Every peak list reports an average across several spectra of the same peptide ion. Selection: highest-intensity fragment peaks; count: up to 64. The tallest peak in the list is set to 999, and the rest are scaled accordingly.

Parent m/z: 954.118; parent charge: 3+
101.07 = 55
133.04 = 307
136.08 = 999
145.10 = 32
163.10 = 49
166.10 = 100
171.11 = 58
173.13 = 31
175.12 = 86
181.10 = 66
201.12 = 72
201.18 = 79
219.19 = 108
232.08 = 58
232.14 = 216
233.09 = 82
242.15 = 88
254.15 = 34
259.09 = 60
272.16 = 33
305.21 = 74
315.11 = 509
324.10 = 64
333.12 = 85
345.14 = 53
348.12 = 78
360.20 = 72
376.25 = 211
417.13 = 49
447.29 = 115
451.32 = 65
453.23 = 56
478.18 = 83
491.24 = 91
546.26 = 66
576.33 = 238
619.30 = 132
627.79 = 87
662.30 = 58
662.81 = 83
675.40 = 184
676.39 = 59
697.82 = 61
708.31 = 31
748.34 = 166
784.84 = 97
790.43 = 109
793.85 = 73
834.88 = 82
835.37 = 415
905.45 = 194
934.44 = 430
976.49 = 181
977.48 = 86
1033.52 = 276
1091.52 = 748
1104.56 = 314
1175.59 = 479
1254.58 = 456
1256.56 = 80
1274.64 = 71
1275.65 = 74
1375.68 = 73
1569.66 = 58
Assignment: [iTRAQ8plex]-AAEVDDADYC[Carbamidomethyl]ATVAAVVSEQMQGR (99%)
Modifications: an iTRAQ 8-plex tag on the N-terminus and carbamidomethylation on C10
Share of listed intensity explained: 82%
Protein: Anaerobic ribonucleoside-triphosphate reductase (nrdD, P28903)
Location: 30-53
Species: Escherichia coli
Ion assignments:
101.07 = 55 (Imm-Q)
133.04 = 307 (Imm-C(cam))
136.08 = 999 (Imm-Y)
145.10 = 32 (?)
163.10 = 49 (?)
166.10 = 100 (?)
171.11 = 58 (int. VA)
173.13 = 31 (int. TV-CO)
175.12 = 86 (y1+)
181.10 = 66 (?)
201.12 = 72 (int. TV)
201.18 = 79 (?)
219.19 = 108 (?)
232.08 = 58 (int. C[Carbamidomethyl]A)
232.14 = 216 (y2+)
233.09 = 82 (?)
242.15 = 88 (int. VAA)
254.15 = 34 (int. ATV-H2O)
259.09 = 60 (?)
272.16 = 33 (int. ATV)
305.21 = 74 (tag ion)
315.11 = 509 (int. C[Carbamidomethyl]AT-H2O)
324.10 = 64 (int. YC[Carbamidomethyl])
333.12 = 85 (int. C[Carbamidomethyl]AT)
345.14 = 53 (int. SEQ)
348.12 = 78 (?)
360.20 = 72 (y3+)
376.25 = 211 (b1+)
417.13 = 49 (int. DDAD)
447.29 = 115 (b2+)
451.32 = 65 (?)
453.23 = 56 (?)
478.18 = 83 (?)
491.24 = 91 (y4+)
546.26 = 66 (?)
576.33 = 238 (b3+)
619.30 = 132 (y5+)
627.79 = 87 (?)
662.30 = 58 (?)
662.81 = 83 (?)
675.40 = 184 (b4+)
676.39 = 59 (b4+ isotope)
697.82 = 61 (?)
708.31 = 31 (?)
748.34 = 166 (y6+)
784.84 = 97 (?)
790.43 = 109 (b5+)
793.85 = 73 (?)
834.88 = 82 (?)
835.37 = 415 (y7+)
905.45 = 194 (b6+)
934.44 = 430 (y8+)
976.49 = 181 (b7+)
977.48 = 86 (?)
1033.52 = 276 (y9+)
1091.52 = 748 (b8+)
1104.56 = 314 (y10+)
1175.59 = 479 (y11+)
1254.58 = 456 (b9+)
1256.56 = 80 (?)
1274.64 = 71 (y12+)
1275.65 = 74 (y12+ isotope)
1375.68 = 73 (y13+)
1569.66 = 58 (?)

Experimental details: Species sampled: Escherichia coli. Dissociation method: HCD.